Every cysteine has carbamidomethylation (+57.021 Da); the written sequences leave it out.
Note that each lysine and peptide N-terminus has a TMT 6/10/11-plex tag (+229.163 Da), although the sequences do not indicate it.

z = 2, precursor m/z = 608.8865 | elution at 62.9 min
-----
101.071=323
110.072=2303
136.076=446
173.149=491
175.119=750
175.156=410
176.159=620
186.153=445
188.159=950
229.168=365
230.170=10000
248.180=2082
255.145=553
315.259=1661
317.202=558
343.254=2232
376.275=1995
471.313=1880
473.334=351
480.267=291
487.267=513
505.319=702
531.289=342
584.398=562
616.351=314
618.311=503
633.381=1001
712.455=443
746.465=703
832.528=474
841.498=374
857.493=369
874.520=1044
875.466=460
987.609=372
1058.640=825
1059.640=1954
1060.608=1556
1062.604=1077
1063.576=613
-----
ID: LQAAVEK (0.30); or IQALGEK (0.20); or LAGLEQK (0.10)
The evidence is split between these peptides.
Assigned peaks (best match): [(376.275, "y1+"), (505.319, "y2+"), (746.465, "y5+"), (874.520, "y6+"), (343.254, "b1+"), (471.313, "b2+"), (712.455, "b5+"), (841.498, "b6+"), (857.493, "y6-NH3+"), (315.259, "a1+"), (101.071, "immonium Q"), (230.170, "tag ion")]

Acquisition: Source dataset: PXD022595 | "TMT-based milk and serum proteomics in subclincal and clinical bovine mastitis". The origin of the sample is Bos taurus. The sample: material: serum. Protease used: trypsin. The experiment used Q Exactive as its mass spectrometer.